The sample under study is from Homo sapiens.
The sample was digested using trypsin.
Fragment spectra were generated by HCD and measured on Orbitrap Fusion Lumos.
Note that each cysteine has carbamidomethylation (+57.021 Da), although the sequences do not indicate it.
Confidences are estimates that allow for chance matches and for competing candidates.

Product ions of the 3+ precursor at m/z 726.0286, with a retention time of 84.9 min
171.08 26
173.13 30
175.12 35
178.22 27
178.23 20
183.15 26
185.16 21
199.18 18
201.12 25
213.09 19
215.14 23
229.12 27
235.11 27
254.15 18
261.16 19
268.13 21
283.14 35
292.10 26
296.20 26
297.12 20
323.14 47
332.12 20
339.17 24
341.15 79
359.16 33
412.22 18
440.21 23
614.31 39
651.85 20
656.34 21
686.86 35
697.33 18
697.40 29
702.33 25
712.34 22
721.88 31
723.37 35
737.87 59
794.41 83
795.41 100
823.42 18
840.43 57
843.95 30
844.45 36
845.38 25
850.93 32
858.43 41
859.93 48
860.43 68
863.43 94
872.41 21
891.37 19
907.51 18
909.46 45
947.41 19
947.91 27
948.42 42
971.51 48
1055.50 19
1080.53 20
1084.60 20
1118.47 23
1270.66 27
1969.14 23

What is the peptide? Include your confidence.
ETQVEFATGEILQM[Oxidation]SHIAR (0.99)

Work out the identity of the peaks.
y14++ = 795.41; b3-H2O = 341.15; y15++ isotope = 860.43; y7-H2O = 840.43; y8 = 971.51; y15++ = 859.93; y16++ = 909.46; y7 = 858.43; y1 = 175.12; b3 = 359.16; y15-H2O++ = 850.93; y13++ = 721.88; y11 = 1270.66; b4-H2O = 440.21; y9 = 1084.60; b2-H2O = 213.09; y8-CH4SO = 907.51